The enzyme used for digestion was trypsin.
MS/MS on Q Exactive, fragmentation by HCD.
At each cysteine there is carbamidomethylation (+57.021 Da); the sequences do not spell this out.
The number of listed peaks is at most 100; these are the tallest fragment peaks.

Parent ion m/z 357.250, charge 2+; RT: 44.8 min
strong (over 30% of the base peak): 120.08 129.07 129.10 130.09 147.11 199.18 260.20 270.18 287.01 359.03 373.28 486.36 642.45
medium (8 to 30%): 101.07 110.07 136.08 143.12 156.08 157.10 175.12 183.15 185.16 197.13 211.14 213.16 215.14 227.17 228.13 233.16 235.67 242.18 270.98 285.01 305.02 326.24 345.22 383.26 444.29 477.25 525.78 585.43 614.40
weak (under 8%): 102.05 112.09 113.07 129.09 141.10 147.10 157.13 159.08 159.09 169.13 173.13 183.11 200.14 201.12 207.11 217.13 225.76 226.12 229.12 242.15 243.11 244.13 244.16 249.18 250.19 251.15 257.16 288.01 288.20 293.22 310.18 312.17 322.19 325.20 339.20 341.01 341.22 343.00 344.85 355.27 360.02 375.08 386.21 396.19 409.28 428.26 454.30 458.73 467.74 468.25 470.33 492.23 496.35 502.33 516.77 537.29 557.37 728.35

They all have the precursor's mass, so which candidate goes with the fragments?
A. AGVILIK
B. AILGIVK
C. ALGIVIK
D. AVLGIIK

Answer: A

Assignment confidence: confident
Peak labels: a2 (101.07), b2 (129.07), y1-18 (129.10), y1-17 (130.09), y1 (147.11), a3 (200.14), b3 (228.13), y2-18 (242.18), y2 (260.20), int. GVI (270.18), y5(2+) (293.22), int. VIL (326.24), b4 (341.22), y3-18 (355.27), y3 (373.28), int. GVIL (383.26), b5 (454.30), y4 (486.36), y5 (585.43), y6 (642.45)